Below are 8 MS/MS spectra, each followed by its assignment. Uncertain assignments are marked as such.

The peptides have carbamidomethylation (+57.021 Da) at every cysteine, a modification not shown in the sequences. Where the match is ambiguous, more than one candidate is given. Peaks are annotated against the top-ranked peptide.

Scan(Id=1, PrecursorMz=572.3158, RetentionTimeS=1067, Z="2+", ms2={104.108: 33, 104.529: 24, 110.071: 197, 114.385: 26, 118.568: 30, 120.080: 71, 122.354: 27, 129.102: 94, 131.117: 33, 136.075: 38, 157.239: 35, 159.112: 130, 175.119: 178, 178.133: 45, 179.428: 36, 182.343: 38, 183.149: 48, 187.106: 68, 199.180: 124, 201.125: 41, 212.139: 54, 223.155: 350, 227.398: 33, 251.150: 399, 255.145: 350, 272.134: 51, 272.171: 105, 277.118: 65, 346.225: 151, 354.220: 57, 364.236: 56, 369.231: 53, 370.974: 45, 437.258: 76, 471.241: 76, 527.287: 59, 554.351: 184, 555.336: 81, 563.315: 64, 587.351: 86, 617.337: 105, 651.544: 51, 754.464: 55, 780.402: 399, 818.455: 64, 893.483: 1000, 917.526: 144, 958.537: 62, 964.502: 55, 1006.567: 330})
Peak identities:
175.119 → y1+ +R
272.171 → y2+ +P
780.402 → y7+
893.483 → y8+ +L
1006.567 → y9+ +L
251.150 → b2+ +HL
364.236 → b3+ +L
255.145 → y2-NH3+
346.225 → b3-H2O+
223.155 → a2+
563.315 → p-H2O++
110.071 → H immonium
Proposed peptide: HLLPEGQPPR
Confidence: low
Competing matches: HLPLEGQPPR - very low

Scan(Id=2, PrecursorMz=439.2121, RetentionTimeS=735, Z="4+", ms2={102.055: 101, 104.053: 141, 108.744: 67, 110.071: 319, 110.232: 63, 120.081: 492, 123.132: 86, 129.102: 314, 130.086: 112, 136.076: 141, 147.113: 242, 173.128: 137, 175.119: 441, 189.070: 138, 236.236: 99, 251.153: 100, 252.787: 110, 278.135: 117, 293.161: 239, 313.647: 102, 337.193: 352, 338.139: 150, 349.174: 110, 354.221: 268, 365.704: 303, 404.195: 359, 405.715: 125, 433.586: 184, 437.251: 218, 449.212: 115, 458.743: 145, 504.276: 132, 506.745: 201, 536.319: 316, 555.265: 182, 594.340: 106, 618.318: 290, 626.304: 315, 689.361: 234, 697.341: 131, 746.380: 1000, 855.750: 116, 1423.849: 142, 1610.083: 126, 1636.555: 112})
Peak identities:
175.119 → y1+ +R
555.265 → y4+ +HQD
278.135 → y4++
626.304 → y5+ +A
697.341 → y6+ +A
349.174 → y6++
405.715 → y7++ +L
506.745 → y9++ +SD
449.212 → b4-NH3+
102.055 → E immonium
110.071 → H immonium
120.081 → F immonium
Proposed peptide: KHEAFESDLAAHQDR
Confidence: high
Competing matches: n/a

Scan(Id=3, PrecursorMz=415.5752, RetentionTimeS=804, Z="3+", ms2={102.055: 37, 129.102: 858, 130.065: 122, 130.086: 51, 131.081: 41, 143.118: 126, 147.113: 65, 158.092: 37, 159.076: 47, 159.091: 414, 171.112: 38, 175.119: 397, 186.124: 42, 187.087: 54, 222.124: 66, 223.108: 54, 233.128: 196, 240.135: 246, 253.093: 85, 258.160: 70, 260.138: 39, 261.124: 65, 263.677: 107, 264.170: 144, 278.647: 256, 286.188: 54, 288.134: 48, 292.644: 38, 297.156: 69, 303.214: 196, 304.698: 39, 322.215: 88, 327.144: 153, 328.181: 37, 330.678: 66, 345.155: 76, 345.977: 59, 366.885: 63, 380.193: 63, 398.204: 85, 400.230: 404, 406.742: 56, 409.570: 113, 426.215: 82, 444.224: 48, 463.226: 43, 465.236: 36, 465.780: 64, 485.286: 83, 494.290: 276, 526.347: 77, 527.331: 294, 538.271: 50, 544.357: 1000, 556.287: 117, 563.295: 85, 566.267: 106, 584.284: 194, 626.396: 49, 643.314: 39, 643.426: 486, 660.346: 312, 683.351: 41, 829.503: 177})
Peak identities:
175.119 → y1+ +R
303.214 → y2+ +K
544.357 → y4+ +QL
643.426 → y5+ +V
322.215 → y5++
829.503 → y6+ +W
465.780 → y7++ +T
494.290 → y8++ +G
158.092 → y1-NH3+
286.188 → y2-NH3+
526.347 → y4-H2O+
527.331 → y4-NH3+
264.170 → y4-NH3++
626.396 → y5-NH3+
406.742 → y6-NH3++
485.286 → y8-H2O++
240.135 → b2-H2O+
297.156 → b3-H2O+
398.204 → b4-H2O+
584.284 → b5-H2O+
292.644 → b5-H2O++
683.351 → b6-H2O+
102.055 → a1+
409.570 → p-H2O+++
131.081 → int(GT-CO)
159.076 → int(GT)
186.124 → int(KG)
260.138 → int(TW-CO)
288.134 → int(TW)
327.144 → int(GTW-H2O)
345.155 → int(GTW)
444.224 → int(GTWV)
159.091 → W immonium
Proposed peptide: EKGTWVQLKR
Confidence: very high
Competing matches: n/a

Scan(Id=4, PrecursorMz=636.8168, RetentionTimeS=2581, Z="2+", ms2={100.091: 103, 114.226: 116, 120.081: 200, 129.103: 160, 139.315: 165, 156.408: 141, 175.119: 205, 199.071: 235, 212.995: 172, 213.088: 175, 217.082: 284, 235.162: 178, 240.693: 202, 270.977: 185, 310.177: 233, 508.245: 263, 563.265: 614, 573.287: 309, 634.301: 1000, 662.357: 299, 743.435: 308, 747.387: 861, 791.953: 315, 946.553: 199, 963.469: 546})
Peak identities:
175.119 → y1+ +R
563.265 → y4+ +ECV
634.301 → y5+ +A
747.387 → y6+ +L
963.469 → y8+ +SE
310.177 → b3+ +(-17.03)-QVV
508.245 → b5-H2O+
199.071 → int(SE-H2O)
217.082 → int(SE)
Proposed peptide: (-17.03)-QVVSELAECVR
Confidence: very high
Competing matches: n/a

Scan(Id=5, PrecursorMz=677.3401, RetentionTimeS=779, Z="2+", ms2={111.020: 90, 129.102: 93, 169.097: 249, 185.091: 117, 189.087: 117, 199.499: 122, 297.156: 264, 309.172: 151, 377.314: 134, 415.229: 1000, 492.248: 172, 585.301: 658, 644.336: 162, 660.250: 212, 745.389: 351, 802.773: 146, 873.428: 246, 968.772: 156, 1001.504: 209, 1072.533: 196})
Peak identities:
415.229 → y5+
644.336 → y7+ +TQ
745.389 → y8+ +T
873.428 → y9+ +Q
1001.504 → y10+ +Q
1072.533 → y11+ +A
585.301 → y12++ +P
185.091 → b2+ +(+42.01)-AA
129.102 → y1-H2O+
492.248 → y10-H2O++
169.097 → int(AP)
297.156 → int(PAQ)
Proposed peptide: (+42.01)-AAPAQQTTQPGGGK
Confidence: very high
Competing matches: n/a

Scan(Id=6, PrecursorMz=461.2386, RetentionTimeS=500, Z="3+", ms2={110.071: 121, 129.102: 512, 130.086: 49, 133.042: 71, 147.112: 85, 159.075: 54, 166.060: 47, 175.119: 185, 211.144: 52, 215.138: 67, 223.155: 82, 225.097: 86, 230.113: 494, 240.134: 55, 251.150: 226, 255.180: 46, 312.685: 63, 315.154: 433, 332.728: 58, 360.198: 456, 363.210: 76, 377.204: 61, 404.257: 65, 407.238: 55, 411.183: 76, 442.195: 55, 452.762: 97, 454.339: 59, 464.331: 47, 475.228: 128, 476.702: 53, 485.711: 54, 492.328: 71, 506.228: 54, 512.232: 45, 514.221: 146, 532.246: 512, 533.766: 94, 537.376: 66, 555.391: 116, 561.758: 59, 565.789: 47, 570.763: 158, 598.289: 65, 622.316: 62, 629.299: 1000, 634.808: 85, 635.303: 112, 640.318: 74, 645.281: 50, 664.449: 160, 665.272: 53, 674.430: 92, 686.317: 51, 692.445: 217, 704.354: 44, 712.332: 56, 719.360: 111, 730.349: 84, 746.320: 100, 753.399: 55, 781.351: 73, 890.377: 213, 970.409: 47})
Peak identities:
175.119 → y1+ +R
360.198 → y3+ +GQ
475.228 → y4+ +D
532.246 → y5+ +G
629.299 → y6+ +P
315.154 → y6++
730.349 → y7+ +T
890.377 → y8+ +C
514.221 → y9++ +H
570.763 → y10++ +L
634.808 → y11++ +K
492.328 → b4+
753.399 → b6+ +CT
377.204 → b6++
712.332 → y7-H2O+
561.758 → y10-H2O++
464.331 → a4+
223.155 → int(LH-CO)
251.150 → int(LH)
411.183 → int(LHC)
110.071 → H immonium
133.042 → C(cam) immonium
Proposed peptide: LKLHCTPGDGQR
Confidence: very high
Competing matches: n/a

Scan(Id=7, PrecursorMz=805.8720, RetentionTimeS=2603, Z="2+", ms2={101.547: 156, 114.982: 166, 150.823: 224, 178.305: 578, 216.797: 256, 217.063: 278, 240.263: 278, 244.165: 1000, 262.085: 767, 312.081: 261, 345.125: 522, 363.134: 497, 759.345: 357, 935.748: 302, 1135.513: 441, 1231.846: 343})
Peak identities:
244.165 → y2+ +PK
1135.513 → y9+
262.085 → b2+ +M(+15.99)N
363.134 → b3+ +T
759.345 → y6-CH4SO+
345.125 → b3-H2O+
Proposed peptide: M(+15.99)NTLQAIWM(+15.99)MDPK
Confidence: low
Competing matches: M(+15.99)NTLQAIWMM(+15.99)DPK - very low

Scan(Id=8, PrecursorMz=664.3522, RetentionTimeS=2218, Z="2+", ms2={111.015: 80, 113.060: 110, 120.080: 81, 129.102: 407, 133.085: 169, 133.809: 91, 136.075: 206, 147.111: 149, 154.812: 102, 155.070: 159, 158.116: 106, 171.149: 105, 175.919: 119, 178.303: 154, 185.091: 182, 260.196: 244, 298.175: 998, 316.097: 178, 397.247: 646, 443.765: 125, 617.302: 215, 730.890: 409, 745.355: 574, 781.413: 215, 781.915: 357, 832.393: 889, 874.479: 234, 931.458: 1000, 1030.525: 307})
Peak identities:
617.302 → y6+
745.355 → y8+ +GA
832.393 → y9+ +S
931.458 → y10+ +V
1030.525 → y11+ +V
185.091 → b2+ +(+42.01)-AA
298.175 → b3+ +L
397.247 → b4+ +V
Proposed peptide: (+42.01)-AALVVSGAAEQGGR
Confidence: high
Competing matches: n/a

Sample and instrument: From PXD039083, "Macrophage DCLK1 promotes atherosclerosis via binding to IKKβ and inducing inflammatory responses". The sample comes from Homo sapiens. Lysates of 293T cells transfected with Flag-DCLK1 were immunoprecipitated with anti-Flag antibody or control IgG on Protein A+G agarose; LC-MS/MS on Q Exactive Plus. Sample details: strain: HEK293T; material: cell lysate immunoprecipitate; genotype: Flag-DCLK1 overexpression; extract: co-immunoprecipitation. enzyme=trypsin. Spectra were acquired by HCD fragmentation; the instrument was Q Exactive Plus.